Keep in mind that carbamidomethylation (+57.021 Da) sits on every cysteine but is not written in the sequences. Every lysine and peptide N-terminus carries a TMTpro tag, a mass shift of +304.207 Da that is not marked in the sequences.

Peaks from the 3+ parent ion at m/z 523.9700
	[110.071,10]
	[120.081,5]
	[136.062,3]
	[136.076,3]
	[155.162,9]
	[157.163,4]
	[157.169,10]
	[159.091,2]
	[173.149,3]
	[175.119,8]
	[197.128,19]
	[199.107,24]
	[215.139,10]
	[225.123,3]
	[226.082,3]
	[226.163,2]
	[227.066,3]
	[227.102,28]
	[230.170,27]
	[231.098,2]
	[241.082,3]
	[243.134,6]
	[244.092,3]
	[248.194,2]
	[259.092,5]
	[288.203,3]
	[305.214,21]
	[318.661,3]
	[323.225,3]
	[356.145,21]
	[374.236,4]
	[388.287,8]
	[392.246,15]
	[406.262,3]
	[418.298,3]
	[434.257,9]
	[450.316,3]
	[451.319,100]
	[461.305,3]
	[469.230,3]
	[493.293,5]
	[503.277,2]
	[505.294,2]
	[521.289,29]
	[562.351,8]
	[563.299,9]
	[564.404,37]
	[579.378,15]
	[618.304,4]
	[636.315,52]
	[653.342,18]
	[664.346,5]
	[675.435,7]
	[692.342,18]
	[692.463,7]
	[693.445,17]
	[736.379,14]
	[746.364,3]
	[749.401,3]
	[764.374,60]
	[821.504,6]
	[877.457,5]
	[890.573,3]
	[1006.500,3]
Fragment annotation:
* 451.32 = y1 +K
* 226.16 = y1++
* 564.40 = y2 +L
* 693.45 = y3 +E
* 392.25 = b1 +S
* 521.29 = b2 +E
* 636.32 = b3 +D
* 764.37 = b4 +Q
* 877.46 = b5 +I
* 1006.50 = b6 +E
* 675.44 = y3-H2O
* 503.28 = b2-H2O
* 618.30 = b3-H2O
* 746.36 = b4-H2O
* 493.29 = a2
* 736.38 = a4
* 215.14 = int IE-CO
* 225.12 = int IE-H2O
* 243.13 = int IE
* 244.09 = int DQ
* 305.21 = cleaved tag
ID: SEDQIELK [0.99]
Modified residues: only the fixed ones
Molecular formula: C56[13C]14H118N12[15N]4O23
Theoretical neutral mass: 1568.8907 Da
Cleavages seen: 7 of 7
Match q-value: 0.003
Organism: Homo sapiens
Measured neutral mass: 1568.888 Da

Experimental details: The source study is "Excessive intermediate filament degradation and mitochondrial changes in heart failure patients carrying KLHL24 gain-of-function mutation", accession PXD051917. The sample was sourced from Homo sapiens. Enzyme: trypsin. Tandem mass spectra were obtained on Orbitrap Exploris 480 by means of HCD fragmentation.